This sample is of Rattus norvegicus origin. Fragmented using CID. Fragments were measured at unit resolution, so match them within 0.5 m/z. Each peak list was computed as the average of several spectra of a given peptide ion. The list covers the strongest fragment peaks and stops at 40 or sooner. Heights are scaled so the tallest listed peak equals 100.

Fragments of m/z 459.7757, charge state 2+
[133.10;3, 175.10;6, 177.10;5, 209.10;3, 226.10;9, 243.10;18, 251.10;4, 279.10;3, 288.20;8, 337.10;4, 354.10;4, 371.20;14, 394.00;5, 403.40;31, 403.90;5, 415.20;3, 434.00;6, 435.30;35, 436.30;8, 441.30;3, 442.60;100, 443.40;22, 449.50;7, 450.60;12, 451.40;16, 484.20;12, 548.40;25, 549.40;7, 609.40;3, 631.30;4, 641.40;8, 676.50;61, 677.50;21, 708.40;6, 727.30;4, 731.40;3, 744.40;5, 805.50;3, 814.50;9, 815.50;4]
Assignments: 175.10 = y1+ +R | 288.20 = y2+ +I | 435.30 = y3+ +M[Oxidation] | 548.40 = y4+ +L | 676.50 = y5+ +K | 805.50 = y6+ +E | 403.40 = y6++ | 243.10 = b2+ +LE | 371.20 = b3+ +K | 484.20 = b4+ +L | 631.30 = b5+ +M[Oxidation] | 744.40 = b6+ +I | 226.10 = b2-NH3+ | 354.10 = b3-NH3+ | 727.30 = b6-NH3+ | 450.60 = p-H2O++ | 436.30 = y3+ isotope | 549.40 = y4+ isotope | 677.50 = y5+ isotope
Best candidate: LEKLM[Oxidation]IR
How sure: 0.99
Competing matches: none found
Mods: oxidation on M5
Elemental formula: C40H75N11O11S
Bond coverage: 6 of 6